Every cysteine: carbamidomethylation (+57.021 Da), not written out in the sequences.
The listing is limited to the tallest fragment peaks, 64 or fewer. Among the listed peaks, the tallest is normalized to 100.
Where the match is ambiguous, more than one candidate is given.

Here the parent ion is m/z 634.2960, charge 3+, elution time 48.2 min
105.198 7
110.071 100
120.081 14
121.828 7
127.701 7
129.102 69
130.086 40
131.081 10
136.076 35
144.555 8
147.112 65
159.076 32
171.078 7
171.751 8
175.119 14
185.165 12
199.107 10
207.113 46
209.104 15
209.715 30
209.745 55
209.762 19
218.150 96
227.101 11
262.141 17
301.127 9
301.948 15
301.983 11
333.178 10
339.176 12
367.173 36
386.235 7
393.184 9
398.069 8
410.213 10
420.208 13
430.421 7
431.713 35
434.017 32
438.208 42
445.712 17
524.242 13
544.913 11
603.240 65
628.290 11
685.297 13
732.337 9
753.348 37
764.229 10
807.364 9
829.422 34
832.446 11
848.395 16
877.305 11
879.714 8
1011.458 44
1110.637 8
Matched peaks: y1 = 147.112 | y2 = 218.150 | y3 = 333.178 | y4 = 420.208 | y8 = 848.395 | y9 = 1011.458 | y13^2+ = 732.337 | b2 = 159.076 | b4 = 367.173 | b5 = 438.208 | b8 = 753.348 | b9^2+ = 445.712 | y1-H2O = 129.102 | y1-NH3 = 130.086 | a2 = 131.081 | a4 = 339.176 | a5 = 410.213 | parent-H2O^3+ = 628.290 | int(AH) = 209.104 | int(HY) = 301.127 | immonium H = 110.071 | immonium Y = 136.076
Candidate: SAAHASLN[Deamidated]HYDEALSDAK (prob. 95%)
Modified residues: deamidation on N8; Theoretical neutral mass: 1899.8599 Da; Mass error: +3.3 ppm; Intensity explained: 55%; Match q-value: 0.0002; Residues whose order the peaks leave open: S1-A2, A3-H4, S6-N8, D11-L14

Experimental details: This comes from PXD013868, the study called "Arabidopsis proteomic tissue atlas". The sample under study is from Arabidopsis thaliana. Protein digestion was performed with trypsin. Precursors were fragmented using HCD; instrument: Q Exactive HF.